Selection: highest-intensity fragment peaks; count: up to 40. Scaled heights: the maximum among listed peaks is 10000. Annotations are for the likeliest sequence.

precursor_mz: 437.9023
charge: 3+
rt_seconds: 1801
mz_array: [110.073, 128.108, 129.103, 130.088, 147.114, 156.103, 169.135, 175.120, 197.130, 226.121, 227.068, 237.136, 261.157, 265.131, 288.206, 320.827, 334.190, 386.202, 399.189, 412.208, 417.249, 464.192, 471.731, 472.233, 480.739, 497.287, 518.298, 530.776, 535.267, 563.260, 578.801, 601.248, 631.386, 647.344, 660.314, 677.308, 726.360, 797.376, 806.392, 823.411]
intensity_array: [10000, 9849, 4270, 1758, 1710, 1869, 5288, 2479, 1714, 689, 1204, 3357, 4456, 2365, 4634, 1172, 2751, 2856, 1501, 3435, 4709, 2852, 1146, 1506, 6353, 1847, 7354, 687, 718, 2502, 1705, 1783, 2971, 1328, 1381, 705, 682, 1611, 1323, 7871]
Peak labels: 147.11 (y_1) | 261.16 (y_2) | 497.29 (y_4) | 726.36 (y_6) | 823.41 (y_7) | 412.21 (y_7^2+) | 480.74 (y_8^2+) | 320.83 (y_8^3+) | 578.80 (y_10^2+) | 386.20 (y_10^3+) | 156.10 (b_1) | 129.10 (y_1-H2O) | 130.09 (y_1-NH3) | 806.39 (y_7-NH3) | 471.73 (y_8-H2O^2+) | 128.11 (a_1) | 169.14 (internal-PV-CO) | 197.13 (internal-PV) | 237.14 (internal-VH) | 334.19 (internal-PVH) | 464.19 (internal-HPND) | 563.26 (internal-PNDHV) | 660.31 (internal-PVHPND) | 677.31 (internal-PNDHVN) | 110.07 (immonium H)
Putative IDs:
1. [Acetyl]-IPVHPNDHVNK (confident)
Modifications: acetylation on the N-terminus
Calculated mass: 1310.6731 Da
Precursor mass error: +9.1 ppm
Protein's organism: Homo sapiens
Neutral mass: 1310.685 Da

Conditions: Origin (species): Homo sapiens. Peptides were generated by digestion with trypsin. Ions fragmented via HCD.